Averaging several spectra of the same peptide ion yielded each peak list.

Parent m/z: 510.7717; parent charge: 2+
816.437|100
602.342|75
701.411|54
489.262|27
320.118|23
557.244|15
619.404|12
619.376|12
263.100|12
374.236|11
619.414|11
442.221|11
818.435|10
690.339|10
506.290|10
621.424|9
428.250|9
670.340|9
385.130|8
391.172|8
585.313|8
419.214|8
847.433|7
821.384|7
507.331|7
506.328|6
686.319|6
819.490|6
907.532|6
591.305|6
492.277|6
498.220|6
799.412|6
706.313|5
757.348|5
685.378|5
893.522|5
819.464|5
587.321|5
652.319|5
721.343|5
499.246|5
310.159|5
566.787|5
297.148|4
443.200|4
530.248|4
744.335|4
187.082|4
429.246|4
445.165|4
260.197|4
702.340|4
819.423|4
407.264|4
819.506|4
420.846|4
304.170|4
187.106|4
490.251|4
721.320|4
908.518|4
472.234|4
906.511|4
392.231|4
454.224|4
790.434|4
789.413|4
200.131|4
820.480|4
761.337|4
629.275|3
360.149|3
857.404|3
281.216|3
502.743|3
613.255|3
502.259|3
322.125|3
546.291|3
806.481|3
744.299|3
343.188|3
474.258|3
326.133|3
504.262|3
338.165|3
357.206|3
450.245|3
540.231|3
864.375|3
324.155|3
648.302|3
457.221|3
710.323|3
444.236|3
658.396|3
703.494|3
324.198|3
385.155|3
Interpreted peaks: y2 +IK at 260.197 | y3 +N at 374.236 | y4 +D at 489.262 | y5 +I at 602.342 | y6 +V at 701.411 | y7 +D at 816.437 | b3 +GFD at 320.118 | b7 at 761.337 | y3-NH3 at 357.206 | y4-NH3 at 472.234 | y5-NH3 at 585.313 | y7-NH3 at 799.412 | b2-H2O at 187.082 | internal FD at 263.100 | internal VIDN at 442.221
Call: GFDVIDNIK - secure, 99%
Mods: none | Formula: C46H73N11O15 | Order taken from the database: G1-F2, I8-K9

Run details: Taxonomy: Zea mays. Fragmented using CID.